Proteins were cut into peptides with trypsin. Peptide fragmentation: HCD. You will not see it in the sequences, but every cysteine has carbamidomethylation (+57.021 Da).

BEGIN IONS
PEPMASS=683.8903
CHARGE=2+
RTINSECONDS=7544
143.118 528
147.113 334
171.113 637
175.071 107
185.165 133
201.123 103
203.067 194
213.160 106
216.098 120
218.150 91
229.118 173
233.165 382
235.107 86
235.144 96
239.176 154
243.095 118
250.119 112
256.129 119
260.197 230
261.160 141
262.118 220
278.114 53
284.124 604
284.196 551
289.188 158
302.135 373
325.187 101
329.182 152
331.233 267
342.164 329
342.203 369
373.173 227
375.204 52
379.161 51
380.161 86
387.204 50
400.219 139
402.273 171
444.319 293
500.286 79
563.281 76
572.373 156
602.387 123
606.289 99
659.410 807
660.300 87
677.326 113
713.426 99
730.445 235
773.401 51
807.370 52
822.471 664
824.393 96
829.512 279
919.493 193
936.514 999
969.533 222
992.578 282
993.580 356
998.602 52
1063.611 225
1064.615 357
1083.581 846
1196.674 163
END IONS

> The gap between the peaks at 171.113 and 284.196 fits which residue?
For a gap of 113.083, the match is leucine or isoleucine (L/I), with residue mass 113.084.

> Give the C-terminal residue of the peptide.
K = lysine.

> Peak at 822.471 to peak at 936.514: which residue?
Gap: 114.043 | Match: asparagine (N) | Residue mass: 114.043

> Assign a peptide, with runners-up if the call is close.
GLLFNYSQLALK, 99%

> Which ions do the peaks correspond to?
143.118 a2 | 147.113 y1 | 171.113 b2 | 216.098 internal SQ | 233.165 internal LF-CO | 250.119 internal NY-CO | 260.197 y2 | 261.160 internal LF | 262.118 internal FN | 278.114 internal NY | 284.196 b3 | 329.182 internal SQL | 331.233 y3 | 375.204 internal LFN | 379.161 internal YSQ | 400.219 internal SQLA | 444.319 y4 | 572.373 y5 | 659.410 y6 | 822.471 y7 | 919.493 y8-NH3 | 936.514 y8 | 1083.581 y9 | 1196.674 y10

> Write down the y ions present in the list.
y1, y2, y3, y4, y5, y6, y7, y8, y9 and y10.